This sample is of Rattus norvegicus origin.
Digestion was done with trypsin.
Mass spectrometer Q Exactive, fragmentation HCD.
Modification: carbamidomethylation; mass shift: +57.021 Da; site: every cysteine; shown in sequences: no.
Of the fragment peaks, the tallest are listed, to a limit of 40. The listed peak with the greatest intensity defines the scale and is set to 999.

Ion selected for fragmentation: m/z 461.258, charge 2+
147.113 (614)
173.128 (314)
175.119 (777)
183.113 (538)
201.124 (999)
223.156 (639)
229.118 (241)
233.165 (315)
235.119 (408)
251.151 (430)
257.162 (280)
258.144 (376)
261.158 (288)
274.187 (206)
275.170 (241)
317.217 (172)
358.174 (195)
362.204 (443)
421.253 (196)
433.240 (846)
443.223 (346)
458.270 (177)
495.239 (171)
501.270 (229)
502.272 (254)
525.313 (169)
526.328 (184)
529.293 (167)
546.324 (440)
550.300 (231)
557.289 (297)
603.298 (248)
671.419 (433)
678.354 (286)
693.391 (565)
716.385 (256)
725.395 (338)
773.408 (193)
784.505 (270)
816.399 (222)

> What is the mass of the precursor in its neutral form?
920.501 Da, where the mass equals 2 times (m/z − 1.00728).

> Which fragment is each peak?
y1 147.113, a2 201.124, b2 229.118, y2-H2O 257.162, y2-NH3 258.144, y2 275.170, b3-H2O 358.174, y3 362.204, y4 433.240, y5-NH3 529.293, y5 546.324, y6 693.391

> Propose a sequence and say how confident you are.
EVFLASQK, 0.99

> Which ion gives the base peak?
The ion at m/z 201.124 is a2, corresponding to the first 2 residues (EV), charge 1+, minus CO.

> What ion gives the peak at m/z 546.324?
You are looking at y5 at m/z 546.324, which corresponds to the last 5 residues (LASQK), charge 1+.